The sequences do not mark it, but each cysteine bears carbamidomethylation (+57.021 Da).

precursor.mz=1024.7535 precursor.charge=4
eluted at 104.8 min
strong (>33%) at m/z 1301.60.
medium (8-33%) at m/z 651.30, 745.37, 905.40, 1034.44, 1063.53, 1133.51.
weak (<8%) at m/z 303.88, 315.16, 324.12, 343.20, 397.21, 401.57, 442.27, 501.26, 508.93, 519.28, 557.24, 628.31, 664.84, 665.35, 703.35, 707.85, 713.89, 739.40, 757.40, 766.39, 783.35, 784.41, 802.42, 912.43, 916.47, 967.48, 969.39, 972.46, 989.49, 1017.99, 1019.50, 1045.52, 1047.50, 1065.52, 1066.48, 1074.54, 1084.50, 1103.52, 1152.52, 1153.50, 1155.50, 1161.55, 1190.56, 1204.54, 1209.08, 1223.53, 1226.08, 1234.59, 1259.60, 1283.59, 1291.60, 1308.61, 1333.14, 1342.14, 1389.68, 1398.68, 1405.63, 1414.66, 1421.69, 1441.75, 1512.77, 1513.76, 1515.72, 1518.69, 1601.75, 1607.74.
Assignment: SGKDITTVNFPPALASGGGYTMSSQLTLPAVECPEGESVK 90%
Formula: C177H283N45O62S2
Theoretical neutral mass: 4094.9817 Da
Precursor error: +0.8 ppm
Intensity explained: 74%
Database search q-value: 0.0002
Measured neutral mass: 4094.985 Da
Order not fixed by the main ion series: S1-I5, P11-A13, S16-Y20, M22-Q25, P34-E35, G36-K40
What each peak is:
1301.60 y(12)
651.30 y(12)++
1063.53 b(10)
1034.44 y(9)
745.37 y(7)
905.40 y(8)
1133.51 y(10)
1414.66 y(13)
802.42 b(8)
1515.72 y(14)
1283.59 y(12)-H2O
1333.14 b(27)-NH3++
707.85 y(13)++
1204.54 y(11)
1234.59 b(25)++
916.47 b(9)
1045.52 b(10)-H2O
343.20 internal QLT
519.28 y(5)
1226.08 b(25)-NH3++
1161.55 b(24)-H2O++
557.24 internal PAVEC
1441.75 b(14)
397.21 internal PAVE
703.35 b(7)
1017.99 b(21)++
1389.68 b(28)-NH3++
1074.54 b(22)-H2O++
1512.77 b(15)
501.26 b(5)
784.41 b(8)-H2O
665.35 b(13)++ M+1
967.48 b(20)++
664.84 b(13)++
315.16 internal TVN

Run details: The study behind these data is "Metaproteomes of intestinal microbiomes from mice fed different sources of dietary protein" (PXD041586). Experimental condition: strain: C57BL/6J; material: feces; treatment: 20% casein protein diet. Digestion of the proteins employed trypsin. The mass spectrometer used was Q Exactive HF, with HCD as the fragmentation method.